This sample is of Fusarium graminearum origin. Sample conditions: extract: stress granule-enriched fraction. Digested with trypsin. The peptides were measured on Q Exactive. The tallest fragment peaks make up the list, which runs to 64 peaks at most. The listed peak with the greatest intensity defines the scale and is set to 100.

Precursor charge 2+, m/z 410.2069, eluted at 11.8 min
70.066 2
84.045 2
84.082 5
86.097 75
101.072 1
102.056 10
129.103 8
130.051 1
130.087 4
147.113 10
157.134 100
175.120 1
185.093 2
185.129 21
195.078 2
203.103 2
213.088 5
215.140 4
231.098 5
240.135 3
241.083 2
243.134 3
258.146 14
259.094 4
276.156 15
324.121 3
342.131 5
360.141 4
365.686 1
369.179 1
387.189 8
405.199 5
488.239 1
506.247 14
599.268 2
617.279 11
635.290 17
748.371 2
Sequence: ALETEEK
Confidence in the match: 0.99
PTMs: none
Explained intensity: 95%
Cleavages seen: 6 of 6
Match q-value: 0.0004
Protein: ATP synthase subunit gamma (FUG_LOCUS477332, A0A2H3FVI6)
Neutral mass: 818.399 Da
Order not fixed by the main ion series: none
Assigned peaks: [(147.113, "y1"), (276.156, "y2"), (405.199, "y3"), (506.247, "y4"), (635.290, "y5"), (748.371, "y6"), (185.129, "b2"), (129.103, "y1-H2O"), (130.087, "y1-NH3"), (258.146, "y2-H2O"), (387.189, "y3-H2O"), (488.239, "y4-H2O"), (617.279, "y5-H2O"), (365.686, "y6-H2O++"), (157.134, "a2"), (203.103, "internal ET-CO"), (213.088, "internal ET-H2O"), (215.140, "internal LE-CO"), (231.098, "internal ET"), (241.083, "internal EE-H2O"), (243.134, "internal LE"), (259.094, "internal EE"), (342.131, "internal ETE-H2O"), (360.141, "internal ETE"), (84.045, "imm. E-H2O"), (84.082, "imm. K-NH3"), (86.097, "imm. L/I"), (102.056, "imm. E")]